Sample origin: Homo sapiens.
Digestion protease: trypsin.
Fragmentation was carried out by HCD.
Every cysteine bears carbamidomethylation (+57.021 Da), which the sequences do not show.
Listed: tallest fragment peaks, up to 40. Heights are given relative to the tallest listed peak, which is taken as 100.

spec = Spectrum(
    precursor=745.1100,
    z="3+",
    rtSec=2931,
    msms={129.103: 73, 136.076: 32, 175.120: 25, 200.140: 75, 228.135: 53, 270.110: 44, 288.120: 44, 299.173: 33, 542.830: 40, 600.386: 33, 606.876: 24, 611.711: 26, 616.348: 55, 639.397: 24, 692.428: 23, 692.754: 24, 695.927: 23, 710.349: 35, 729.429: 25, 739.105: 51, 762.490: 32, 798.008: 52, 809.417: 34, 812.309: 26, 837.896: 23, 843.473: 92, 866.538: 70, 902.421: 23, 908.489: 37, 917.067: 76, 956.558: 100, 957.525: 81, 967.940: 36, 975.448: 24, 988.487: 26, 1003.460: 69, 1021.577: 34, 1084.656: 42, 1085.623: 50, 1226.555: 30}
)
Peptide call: GTEITHAVVIKKLNEILQAR
Est. probability: 0.99
Formula: C99H173N29O29; Monoisotopic mass: 2232.2954 Da; Matched intensity: 61%; Bond coverage: 14 of 19; Order not shown by the fragments: G1-E3, I16-A19
Labelled peaks: y1 = 175.120, y5 = 600.386, y6 = 729.429, y7 = 843.473, y8 = 956.558, y9 = 1084.656, y9 2+ = 542.830, y10 2+ = 606.876, y13 2+ = 762.490, y14 2+ = 798.008, y15 2+ = 866.538, y16 2+ = 917.067, b3 = 288.120, b7 = 710.349, b8 = 809.417, b9 = 908.489, b10 = 1021.577, b13 2+ = 695.927, b3-H2O = 270.110, parent-H2O 3+ = 739.105, int. LN-CO = 200.140, int. LN = 228.135